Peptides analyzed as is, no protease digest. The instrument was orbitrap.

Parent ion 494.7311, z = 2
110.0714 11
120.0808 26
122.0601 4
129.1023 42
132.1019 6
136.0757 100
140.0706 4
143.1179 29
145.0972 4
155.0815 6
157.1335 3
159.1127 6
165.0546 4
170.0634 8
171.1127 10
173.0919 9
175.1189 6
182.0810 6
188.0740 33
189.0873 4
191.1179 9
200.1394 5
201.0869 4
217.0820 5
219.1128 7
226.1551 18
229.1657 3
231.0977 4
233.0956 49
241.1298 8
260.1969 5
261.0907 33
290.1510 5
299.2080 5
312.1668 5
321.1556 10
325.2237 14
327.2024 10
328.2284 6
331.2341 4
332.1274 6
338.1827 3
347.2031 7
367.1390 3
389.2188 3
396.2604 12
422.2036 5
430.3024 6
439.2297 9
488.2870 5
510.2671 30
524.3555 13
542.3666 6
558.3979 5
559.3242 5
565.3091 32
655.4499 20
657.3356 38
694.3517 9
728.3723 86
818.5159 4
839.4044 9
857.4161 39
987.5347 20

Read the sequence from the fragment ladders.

Precursor: m/z 494.7311; charge: 2+; neutral mass: 987.448 Da.

Reading from the C-terminal end, the y series starts at water plus a proton (19.018):
y1 182.0810: +163.0632 = Y
y2 338.1827: +156.1017 = R
y3 439.2297: +101.0470 = T
y4 510.2671: +71.0374 = A
y5 657.3356: +147.0685 = F
y6 728.3723: +71.0367 = A
y7 857.4161: +129.0438 = E
Step from the last y ion to MH+: 131.04 = M

Here is the b series, read from the N-terminus and starting from a proton (1.007):
b2 261.0907: +260.0834 = a mass that would fit E + M
b3 332.1274: +71.0367 = A

Peptide: MEAFATRY | calculated mass: 987.448 Da.

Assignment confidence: very strong
Fragment ions: 182.0810 -> y1+, 338.1827 -> y2+, 439.2297 -> y3+, 510.2671 -> y4+, 657.3356 -> y5+, 728.3723 -> y6+, 857.4161 -> y7+, 261.0907 -> b2+, 332.1274 -> b3+, 321.1556 -> y2-NH3+, 422.2036 -> y3-NH3+, 839.4044 -> y7-H2O+, 233.0956 -> a2+, 145.0972 -> internal AT-CO, 155.0815 -> internal AT-H2O, 173.0919 -> internal AT, 191.1179 -> internal AF-CO, 201.0869 -> internal EA, 219.1128 -> internal AF, 290.1510 -> internal AFA, 120.0808 -> imm(F), 136.0757 -> imm(Y)